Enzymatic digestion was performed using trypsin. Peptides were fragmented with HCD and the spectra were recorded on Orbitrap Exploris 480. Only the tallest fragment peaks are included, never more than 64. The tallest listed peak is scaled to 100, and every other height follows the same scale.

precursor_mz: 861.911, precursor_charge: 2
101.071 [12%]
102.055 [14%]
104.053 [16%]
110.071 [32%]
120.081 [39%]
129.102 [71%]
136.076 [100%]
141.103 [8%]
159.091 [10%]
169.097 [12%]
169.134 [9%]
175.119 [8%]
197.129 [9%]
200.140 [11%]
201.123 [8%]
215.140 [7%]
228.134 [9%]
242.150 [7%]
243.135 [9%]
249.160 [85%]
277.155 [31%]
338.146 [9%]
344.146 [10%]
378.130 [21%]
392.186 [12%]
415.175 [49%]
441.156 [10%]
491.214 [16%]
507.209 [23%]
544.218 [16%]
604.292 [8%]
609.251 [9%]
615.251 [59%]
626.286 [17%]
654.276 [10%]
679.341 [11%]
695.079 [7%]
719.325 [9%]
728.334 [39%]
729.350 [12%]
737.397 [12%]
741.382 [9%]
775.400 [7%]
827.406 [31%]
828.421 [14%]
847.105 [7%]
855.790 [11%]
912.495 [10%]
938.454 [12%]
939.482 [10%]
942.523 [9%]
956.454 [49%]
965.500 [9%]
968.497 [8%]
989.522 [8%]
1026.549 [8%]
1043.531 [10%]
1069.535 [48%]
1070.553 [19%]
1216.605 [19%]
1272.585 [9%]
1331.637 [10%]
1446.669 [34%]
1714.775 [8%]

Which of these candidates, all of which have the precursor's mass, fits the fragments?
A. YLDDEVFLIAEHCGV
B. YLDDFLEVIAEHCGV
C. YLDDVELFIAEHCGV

B

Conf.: 99%
Explained peaks: 102.06: imm(E) | 110.07: imm(H) | 120.08: imm(F) | 136.08: imm(Y) | 215.14: internal LE-28 | 243.14: internal LE | 249.16: a2 | 277.16: b2 | 338.15: internal AEH | 344.15: internal LDD | 378.13: internal DDF | 392.19: b3 | 415.18: y4 | 441.16: internal AEHC | 491.21: internal LDDF | 507.21: b4 | 544.22: y5 | 615.25: y6 | 626.29: a5 | 654.28: b5 | 728.33: y7 | 827.41: y8 | 938.45: y9-18 | 956.45: y9 | 1069.54: y10 | 1216.61: y11 | 1331.64: y12 | 1446.67: y13